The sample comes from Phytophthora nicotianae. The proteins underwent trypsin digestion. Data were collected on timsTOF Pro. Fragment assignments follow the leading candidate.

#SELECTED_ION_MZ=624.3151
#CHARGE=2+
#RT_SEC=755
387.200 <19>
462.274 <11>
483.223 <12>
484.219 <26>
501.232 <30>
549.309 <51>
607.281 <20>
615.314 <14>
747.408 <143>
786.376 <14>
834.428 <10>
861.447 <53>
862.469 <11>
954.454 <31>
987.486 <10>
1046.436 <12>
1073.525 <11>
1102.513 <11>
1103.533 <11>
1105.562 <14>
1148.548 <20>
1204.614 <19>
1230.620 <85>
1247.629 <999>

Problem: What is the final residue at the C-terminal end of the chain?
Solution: Lysine (K)

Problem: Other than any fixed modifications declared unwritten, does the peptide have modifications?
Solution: Yes, it carries acetylation on the N-terminus.

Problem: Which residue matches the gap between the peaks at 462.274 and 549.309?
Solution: Taking the difference yields 87.035, in agreement with serine (S), residue mass 87.032.

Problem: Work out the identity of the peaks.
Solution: 462.274 (y4); 549.309 (y5 +S); 747.408 (y7 +PT); 861.447 (y8 +N); 501.232 (b4); 786.376 (b7 +PTS); 954.454 (b9 +PA); 483.223 (b4-H2O); 615.314 (precursor-H2O^2+); 1247.629 (precursor)

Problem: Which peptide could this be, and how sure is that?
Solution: [Acetyl]-TDKNPTSPAFK
Confidence: 99%

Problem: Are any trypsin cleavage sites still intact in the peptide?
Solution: missed=1; after K3.

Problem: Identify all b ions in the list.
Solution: b4, b7 and b9.